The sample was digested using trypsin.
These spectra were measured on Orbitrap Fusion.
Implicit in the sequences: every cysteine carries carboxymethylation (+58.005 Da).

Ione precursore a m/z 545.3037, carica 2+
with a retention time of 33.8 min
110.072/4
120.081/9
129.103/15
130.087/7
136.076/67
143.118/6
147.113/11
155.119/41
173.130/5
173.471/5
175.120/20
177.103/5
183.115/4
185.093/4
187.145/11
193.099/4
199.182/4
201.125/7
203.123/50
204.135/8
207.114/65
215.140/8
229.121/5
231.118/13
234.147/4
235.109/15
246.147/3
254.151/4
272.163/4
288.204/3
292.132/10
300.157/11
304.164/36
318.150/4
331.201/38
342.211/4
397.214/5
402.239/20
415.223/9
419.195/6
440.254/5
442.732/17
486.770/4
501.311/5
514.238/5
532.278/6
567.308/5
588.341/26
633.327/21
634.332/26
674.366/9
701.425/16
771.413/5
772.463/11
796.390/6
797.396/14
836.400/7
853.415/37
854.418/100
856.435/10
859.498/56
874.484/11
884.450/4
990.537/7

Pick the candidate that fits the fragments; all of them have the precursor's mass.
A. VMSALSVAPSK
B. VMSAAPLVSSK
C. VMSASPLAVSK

VMSALSVAPSK, choice A.

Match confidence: 99%
Fragment ions: 147.11 = y1, 234.15 = y2, 331.20 = y3, 402.24 = y4, 501.31 = y5, 588.34 = y6, 701.43 = y7, 772.46 = y8, 859.50 = y9, 990.54 = y10, 231.12 = b2, 318.15 = b3, 129.10 = y1-H2O, 130.09 = y1-NH3, 342.21 = y7-H2O^2, 486.77 = y10-H2O^2, 203.12 = a2, 254.15 = SAL-H2O internal, 272.16 = SAL internal
Probable co-eluting peptide: AYGYTLDER (2+), giving 175.12 = y1, 235.11 = b2, 292.13 = b3, 304.16 = y2, 419.20 = y3, 532.28 = y4, 633.33 = y5, 796.39 = y6, 853.42 = y7